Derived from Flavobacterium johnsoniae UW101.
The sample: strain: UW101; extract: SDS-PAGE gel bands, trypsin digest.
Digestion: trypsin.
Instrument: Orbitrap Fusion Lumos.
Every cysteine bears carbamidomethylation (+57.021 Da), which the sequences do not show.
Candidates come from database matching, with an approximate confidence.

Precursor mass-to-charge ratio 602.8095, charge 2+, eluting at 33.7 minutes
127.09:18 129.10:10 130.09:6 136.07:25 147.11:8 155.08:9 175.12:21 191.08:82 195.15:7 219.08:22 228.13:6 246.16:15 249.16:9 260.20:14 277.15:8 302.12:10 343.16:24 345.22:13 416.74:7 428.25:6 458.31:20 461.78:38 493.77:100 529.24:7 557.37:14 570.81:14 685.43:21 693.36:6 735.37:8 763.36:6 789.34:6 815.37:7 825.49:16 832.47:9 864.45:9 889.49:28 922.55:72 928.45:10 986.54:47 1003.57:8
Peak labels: 493.77 -> y9(2+); 191.08 -> a2; 922.55 -> y9-CH4SO; 986.54 -> y9; 461.78 -> y9-CH4SO(2+); 889.49 -> y8; 219.08 -> b2; 175.12 -> y1; 685.43 -> y6; 458.31 -> y4; 825.49 -> y8-CH4SO; 246.16 -> y2; 557.37 -> y5; 570.81 -> precursor-CH4SO(2+); 345.22 -> y3; 302.12 -> PGM[+15.9949] internal; 832.47 -> y7; 155.08 -> b2-CH4SO; 416.74 -> y7(2+); 529.24 -> PGM[+15.9949]QV internal; 228.13 -> QV internal
Possible identities:
1. M[+15.9949]APGM[+15.9949]QVLVAR	very high
Mods: oxidation on M1 and oxidation on M5
Formula: C50H89N15O15S2
Precursor error: -4.9 ppm
Share of listed intensity explained: 75%
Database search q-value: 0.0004
From protein: beta-N-acetylhexosaminidase (Fjoh_4819, A5FAE4)
Protein positions: 627-637
Taxon: Flavobacterium johnsoniae
Order not shown by the fragments: M1-A2